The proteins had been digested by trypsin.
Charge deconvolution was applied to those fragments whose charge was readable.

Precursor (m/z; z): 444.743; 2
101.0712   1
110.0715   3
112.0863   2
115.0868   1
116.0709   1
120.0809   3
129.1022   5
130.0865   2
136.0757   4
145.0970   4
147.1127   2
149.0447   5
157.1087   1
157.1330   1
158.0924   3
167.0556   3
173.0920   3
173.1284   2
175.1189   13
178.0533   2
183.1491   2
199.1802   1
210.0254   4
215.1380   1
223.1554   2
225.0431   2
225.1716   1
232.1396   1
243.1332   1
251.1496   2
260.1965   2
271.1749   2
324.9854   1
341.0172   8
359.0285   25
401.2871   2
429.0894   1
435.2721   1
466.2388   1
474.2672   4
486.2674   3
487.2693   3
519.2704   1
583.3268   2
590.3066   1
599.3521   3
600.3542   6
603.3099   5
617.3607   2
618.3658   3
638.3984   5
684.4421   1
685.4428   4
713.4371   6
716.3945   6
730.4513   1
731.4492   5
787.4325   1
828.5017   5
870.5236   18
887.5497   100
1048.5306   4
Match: TALELEGR (90%)
Modifications: none
Theoretical neutral mass: 887.4712 Da
Share of listed intensity explained: 14%
Bonds covered: 6 of 7
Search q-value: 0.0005
Assignments: 175.1189 is y1 +R; 232.1396 is y2 +G; 474.2672 is y4 +LE; 603.3099 is y5 +E; 716.3945 is y6 +L; 787.4325 is y7 +A; 173.0920 is b2 +TA; 157.1087 is y1-18; 158.0924 is y1-17; 145.0970 is a2; 112.0863 is immonium R-17